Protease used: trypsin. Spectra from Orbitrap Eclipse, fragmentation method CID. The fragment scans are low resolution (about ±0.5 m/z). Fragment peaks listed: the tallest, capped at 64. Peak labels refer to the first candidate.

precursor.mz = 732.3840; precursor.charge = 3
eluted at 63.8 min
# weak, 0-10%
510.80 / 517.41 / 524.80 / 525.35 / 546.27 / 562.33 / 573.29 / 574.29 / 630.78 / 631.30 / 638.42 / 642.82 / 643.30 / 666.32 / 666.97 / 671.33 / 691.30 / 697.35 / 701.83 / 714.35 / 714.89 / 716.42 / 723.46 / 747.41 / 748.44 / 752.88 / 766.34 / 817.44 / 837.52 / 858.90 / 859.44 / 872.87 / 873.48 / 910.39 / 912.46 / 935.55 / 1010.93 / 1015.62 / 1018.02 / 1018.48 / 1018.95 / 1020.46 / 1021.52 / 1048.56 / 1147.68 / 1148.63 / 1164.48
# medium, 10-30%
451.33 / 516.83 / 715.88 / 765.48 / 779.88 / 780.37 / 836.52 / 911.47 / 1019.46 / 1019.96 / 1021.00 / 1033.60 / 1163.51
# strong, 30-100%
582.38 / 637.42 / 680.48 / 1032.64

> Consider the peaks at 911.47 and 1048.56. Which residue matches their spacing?
A residue mass of 137.06, that of histidine (H), matches the observed gap of 137.09.

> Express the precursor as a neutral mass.
It comes to 2194.130 Da, via (m/z − 1.00728) × 3.

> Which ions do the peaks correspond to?
y1 +K(+304.21)	451.33
y2 +W	637.42
y3 +Q	765.48
y4 +A	836.52
y5 +V	935.55
y6 +P	1032.64
y6++	516.83
y7 +D	1147.68
y10++ +GYH	752.88
y11++ +E	817.44
b3 +(+304.21)-AGE	562.33
b4 +E	691.30
b5 +G	748.44
b6 +Y	911.47
b7 +H	1048.56
b7++	524.80
b8 +D	1163.51
b8++	582.38
b9++ +P	630.78
b10++ +V	680.48
b12++ +AQ	779.88
y6-NH3	1015.62
y2 isotope	638.42
y3 isotope	766.34
y4 isotope	837.52
b6 isotope	912.46
y6 isotope	1033.60
y7 isotope	1148.63
b8 isotope	1164.48

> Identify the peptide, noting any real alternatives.
1. (+304.21)-AGEEGYHDPVAQWK(+304.21) - 0.99

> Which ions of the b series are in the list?
b3, b4, b5, b6, b7, b8, b9, b10 and b12.

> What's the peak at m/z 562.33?
The peak at m/z 562.33 is the ion b3, which here means the first 3 residues (AGE), charge 1+.

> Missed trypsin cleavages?
No missed cleavages.